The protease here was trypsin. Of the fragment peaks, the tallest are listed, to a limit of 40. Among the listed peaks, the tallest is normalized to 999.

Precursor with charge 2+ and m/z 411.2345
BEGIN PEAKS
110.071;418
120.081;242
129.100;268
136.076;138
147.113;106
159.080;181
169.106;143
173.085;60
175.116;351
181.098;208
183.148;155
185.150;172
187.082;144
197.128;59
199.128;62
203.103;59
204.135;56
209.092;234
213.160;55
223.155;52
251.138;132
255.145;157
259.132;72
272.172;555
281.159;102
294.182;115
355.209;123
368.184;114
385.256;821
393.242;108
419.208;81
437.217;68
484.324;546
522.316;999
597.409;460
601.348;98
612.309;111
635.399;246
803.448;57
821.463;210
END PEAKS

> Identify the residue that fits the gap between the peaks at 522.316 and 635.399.
The gap amounts to 113.083; the matching residue is leucine or isoleucine (L/I) at residue mass 113.084.

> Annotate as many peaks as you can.
175.116  y1
272.172  y2
385.256  y3
522.316  y4
635.399  y5
437.217  b4
255.145  y2-NH3
419.208  b4-H2O
821.463  prec
110.071  imm(H)

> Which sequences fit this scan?
DALHLPR
Assignment confidence: 99%

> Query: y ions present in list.
y1, y2, y3, y4 and y5.

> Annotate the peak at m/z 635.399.
The peak at m/z 635.399 is assigned to y5, which represents the last 5 residues (LHLPR), charge 1+.

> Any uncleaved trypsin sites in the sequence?
No missed sites.

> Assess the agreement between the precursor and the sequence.
The mass error is -1.3 ppm, as the calculated m/z is 411.2350.